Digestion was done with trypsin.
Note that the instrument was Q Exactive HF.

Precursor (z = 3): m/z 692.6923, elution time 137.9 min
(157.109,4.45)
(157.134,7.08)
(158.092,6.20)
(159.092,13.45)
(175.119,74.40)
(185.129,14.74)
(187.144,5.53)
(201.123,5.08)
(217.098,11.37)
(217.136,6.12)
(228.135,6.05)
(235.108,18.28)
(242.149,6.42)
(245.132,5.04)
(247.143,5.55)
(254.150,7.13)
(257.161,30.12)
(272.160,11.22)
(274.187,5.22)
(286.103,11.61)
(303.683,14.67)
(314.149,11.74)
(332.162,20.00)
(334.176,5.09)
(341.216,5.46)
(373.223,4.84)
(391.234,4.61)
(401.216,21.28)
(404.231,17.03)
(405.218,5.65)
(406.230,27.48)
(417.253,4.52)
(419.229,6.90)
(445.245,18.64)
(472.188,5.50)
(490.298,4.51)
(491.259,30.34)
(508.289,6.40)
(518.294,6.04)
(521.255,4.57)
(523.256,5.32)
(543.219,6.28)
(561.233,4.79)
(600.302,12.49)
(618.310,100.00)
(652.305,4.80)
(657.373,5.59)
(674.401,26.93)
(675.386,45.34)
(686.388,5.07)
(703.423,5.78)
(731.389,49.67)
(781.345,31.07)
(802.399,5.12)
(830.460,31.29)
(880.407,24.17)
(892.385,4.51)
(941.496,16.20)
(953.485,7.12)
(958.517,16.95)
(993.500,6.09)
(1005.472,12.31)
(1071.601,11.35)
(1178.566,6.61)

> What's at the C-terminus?
K = lysine.

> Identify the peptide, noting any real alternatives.
#1 N[+0.9840]STWAPSFLIQVLPDGTTK: very likely

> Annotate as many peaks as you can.
* 159.092 = Imm-W
* 286.103 = b3-H2O
* 314.149 = int PSF-H2O
* 332.162 = int PSF
* 341.216 = int IQV
* 406.230 = y4
* 445.245 = int PSFL
* 472.188 = b4-H2O
* 521.255 = y5
* 543.219 = b5-H2O
* 561.233 = b5
* 600.302 = y6-H2O
* 618.310 = y6
* 657.373 = y12-H2O(2+)
* 686.388 = int PSFLIQ
* 731.389 = y7
* 830.460 = y8
* 892.385 = b8
* 941.496 = y9-NH3
* 958.517 = y9
* 1005.472 = b9
* 1071.601 = y10